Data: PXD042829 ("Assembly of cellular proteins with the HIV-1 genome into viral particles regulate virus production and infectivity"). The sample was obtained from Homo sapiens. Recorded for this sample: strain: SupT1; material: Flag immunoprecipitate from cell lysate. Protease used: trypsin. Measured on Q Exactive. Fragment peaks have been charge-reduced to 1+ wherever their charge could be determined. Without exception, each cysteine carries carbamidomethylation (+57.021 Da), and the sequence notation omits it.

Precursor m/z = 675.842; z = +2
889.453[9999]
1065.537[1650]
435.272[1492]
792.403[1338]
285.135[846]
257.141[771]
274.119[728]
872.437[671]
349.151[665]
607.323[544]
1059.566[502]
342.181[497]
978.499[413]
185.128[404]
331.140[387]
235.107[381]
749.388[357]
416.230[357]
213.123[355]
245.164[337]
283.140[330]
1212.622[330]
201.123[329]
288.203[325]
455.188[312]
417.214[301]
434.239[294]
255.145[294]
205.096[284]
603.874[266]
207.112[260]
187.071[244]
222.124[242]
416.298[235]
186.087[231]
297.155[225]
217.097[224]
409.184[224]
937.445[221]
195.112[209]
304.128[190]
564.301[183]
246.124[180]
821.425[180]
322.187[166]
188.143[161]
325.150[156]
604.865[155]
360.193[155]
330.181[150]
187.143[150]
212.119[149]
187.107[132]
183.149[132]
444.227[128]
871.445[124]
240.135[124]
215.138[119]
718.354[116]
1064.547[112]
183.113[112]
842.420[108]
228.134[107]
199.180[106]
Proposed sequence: GSFGLPGQGDFLR (99%)
Mods: none; Molecular formula: C61H91N17O18; Bond coverage: 7 of 12; Protein: Membrane-associated phosphatidylinositol transfer protein 2 (PITPNM2, Q9BZ72); Taxon: Homo sapiens
Ion assignments: 186.087 int. GQ | 205.096 int. FG | 207.112 int. SF-CO | 217.097 int. SF-H2O | 235.107 int. SF | 274.119 b3-H2O | 283.140 int. PGQ | 288.203 y2 | 331.140 b4-H2O | 349.151 b4 | 435.272 y3 | 444.227 b5-H2O | 455.188 int. PGQGD | 607.323 y5 | 718.354 y6-NH3 | 792.403 y7 | 871.445 y8-H2O | 889.453 y8 | 1059.566 y10